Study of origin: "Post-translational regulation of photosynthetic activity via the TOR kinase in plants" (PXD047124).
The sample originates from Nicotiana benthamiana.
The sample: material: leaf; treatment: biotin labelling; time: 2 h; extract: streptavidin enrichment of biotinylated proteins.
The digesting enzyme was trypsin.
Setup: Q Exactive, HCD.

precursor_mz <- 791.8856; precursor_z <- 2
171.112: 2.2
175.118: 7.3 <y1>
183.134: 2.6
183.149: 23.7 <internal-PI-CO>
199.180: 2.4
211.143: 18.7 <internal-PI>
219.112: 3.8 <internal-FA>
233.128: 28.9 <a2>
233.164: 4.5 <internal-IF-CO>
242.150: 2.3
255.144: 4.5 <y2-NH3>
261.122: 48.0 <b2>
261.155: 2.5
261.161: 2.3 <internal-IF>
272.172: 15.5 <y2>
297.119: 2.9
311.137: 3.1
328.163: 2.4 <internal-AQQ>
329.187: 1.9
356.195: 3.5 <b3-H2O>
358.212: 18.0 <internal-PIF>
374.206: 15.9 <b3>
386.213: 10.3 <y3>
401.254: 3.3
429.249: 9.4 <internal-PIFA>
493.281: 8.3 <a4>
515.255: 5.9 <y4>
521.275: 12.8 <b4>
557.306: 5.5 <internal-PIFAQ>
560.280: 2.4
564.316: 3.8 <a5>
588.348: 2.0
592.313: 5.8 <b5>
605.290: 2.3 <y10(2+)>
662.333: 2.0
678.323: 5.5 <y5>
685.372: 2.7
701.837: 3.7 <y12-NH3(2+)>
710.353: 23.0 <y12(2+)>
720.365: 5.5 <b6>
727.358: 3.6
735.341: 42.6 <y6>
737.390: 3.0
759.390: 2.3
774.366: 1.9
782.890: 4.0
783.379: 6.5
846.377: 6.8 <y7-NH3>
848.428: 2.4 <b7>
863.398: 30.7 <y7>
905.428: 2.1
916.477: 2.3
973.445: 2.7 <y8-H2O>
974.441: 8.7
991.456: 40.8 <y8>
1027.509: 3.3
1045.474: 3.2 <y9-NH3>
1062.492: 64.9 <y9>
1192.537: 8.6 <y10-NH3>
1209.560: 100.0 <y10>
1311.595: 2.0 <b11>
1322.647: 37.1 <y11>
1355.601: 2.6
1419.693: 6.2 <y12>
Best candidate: YPIFAQQGYENPR
Estimated probability: 99%
Elemental formula: C73H103N19O21
Theoretical neutral mass: 1581.7576 Da
Mass error: -0.6 ppm
Intensity explained: 90%
Cleavages seen: 12 of 12
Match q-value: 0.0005
From protein: Cytochrome f (petA, Q3C1I8)
Position in protein: 36-48
Measured neutral mass: 1581.757 Da
Cleavage: one end was not made by the enzyme